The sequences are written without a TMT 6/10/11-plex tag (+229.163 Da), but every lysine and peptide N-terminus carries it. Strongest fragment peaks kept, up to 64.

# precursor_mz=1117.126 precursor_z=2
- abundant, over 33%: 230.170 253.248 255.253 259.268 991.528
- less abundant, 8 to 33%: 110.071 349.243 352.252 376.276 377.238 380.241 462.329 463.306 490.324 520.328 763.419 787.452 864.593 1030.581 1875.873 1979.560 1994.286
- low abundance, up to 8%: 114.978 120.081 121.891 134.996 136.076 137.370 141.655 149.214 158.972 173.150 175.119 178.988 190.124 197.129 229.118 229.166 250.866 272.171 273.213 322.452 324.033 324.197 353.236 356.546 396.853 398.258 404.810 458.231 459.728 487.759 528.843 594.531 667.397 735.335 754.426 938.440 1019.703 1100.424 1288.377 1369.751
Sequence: FITGDLDLVYLSFGSK
Confidence: 99%
Mods: only the fixed ones | Chemical formula: C100[13C]8H167N19[15N]2O29 | Theoretical neutral mass: 2232.2448 Da | Share of listed intensity explained: 36% | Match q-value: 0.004 | Neutral mass: 2232.237 Da | Order not fixed by the main ion series: T3-D5, L6-D7, L8-V9, Y10-L11
Identified fragments: 376.28 [y1] | 463.31 [y2] | 520.33 [y3] | 667.40 [y4] | 754.43 [y5] | 1030.58 [y7] | 377.24 [b1] | 490.32 [b2] | 763.42 [b5] | 991.53 [b7] | 349.24 [a1] | 462.33 [a2] | 120.08 [F immonium] | 136.08 [Y immonium] | 230.17 [whole tag]

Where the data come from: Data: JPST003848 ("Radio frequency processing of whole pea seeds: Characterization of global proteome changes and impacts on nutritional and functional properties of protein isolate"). In terms of species, the sample is from Lathyrus oleraceus subsp. oleraceus. For digestion, trypsin was used. Data were collected on Q Exactive.